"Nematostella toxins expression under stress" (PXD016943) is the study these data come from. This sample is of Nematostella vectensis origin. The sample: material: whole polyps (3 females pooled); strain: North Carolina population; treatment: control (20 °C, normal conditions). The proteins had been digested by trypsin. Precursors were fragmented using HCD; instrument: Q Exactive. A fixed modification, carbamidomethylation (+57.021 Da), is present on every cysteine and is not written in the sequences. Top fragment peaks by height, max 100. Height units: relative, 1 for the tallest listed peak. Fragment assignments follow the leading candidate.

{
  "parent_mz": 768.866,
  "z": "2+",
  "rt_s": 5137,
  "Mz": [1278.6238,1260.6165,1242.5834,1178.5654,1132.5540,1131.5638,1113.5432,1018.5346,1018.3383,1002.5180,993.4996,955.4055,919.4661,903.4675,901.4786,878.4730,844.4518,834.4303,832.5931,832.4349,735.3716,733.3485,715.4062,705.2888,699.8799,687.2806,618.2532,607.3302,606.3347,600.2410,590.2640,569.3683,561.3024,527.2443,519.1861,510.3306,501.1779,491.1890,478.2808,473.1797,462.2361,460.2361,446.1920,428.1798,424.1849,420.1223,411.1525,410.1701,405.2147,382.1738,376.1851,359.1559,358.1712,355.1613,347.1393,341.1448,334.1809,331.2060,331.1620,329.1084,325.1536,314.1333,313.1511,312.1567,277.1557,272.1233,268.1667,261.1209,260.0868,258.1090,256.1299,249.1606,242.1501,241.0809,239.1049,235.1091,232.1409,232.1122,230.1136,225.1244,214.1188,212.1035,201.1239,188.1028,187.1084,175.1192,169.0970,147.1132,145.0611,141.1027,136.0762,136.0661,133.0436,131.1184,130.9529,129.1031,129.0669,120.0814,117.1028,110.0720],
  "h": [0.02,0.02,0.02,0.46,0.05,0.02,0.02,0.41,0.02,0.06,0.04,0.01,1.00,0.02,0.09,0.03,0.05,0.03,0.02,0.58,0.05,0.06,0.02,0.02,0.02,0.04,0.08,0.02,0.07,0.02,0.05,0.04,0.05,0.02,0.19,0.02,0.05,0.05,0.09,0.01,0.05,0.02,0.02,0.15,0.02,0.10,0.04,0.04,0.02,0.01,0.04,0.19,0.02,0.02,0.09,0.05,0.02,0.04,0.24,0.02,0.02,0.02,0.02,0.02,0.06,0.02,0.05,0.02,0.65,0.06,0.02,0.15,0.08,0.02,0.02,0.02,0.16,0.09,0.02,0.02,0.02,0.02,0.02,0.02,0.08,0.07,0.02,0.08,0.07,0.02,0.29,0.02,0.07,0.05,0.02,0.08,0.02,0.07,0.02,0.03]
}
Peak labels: y1 +R (175.1192), y2 +G (232.1409), y3 +V (331.2060), y4 +F (478.2808), y5 +Q (606.3347), y6 +E (735.3716), y7 +P (832.4349), y8 +S (919.4661), y8²⁺ (460.2361), y9 +V (1018.5346), y10 +C (1178.5654), b2 +SG (145.0611), b3 +D (260.0868), b4 +V (359.1559), b5 +C (519.1861), b6 +V (618.2532), b7 +S (705.2888), y11-NH3 (1260.6165), b4-H2O (341.1448), b5-H2O (501.1779), b6-H2O (600.2410), b7-H2O (687.2806), a4 (331.1620), a5 (491.1890), a6 (590.2640), int(VS-H2O) (169.0970), int(VS) (187.1084), int(EQ-CO) (230.1136), int(EQ) (258.1090), int(GDV) (272.1233), int(SPE) (314.1333), int(CVS) (347.1393), int(PEQ) (355.1613), imm(F) (120.0814), imm(C(cam)) (133.0436)
Putative peptide: SGDVCVSPEQFVGR, probability 99%
Theoretical neutral mass: 1535.7038 Da
Backbone bonds with an ion: 12 of 13
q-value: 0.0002
From protein: Uncharacterized protein (NEMVEDRAFT_v1g213955, A7SL33)
Position in protein: 21-34
Apparently also in the isolation window: YLQETGPSVVWEK (2+, m/z 768.40): y1 (147.1132), b2 (277.1557), b3 (405.2147), y3 (462.2361), y4 (561.3024), y8 (901.4786), y10 (1131.5638)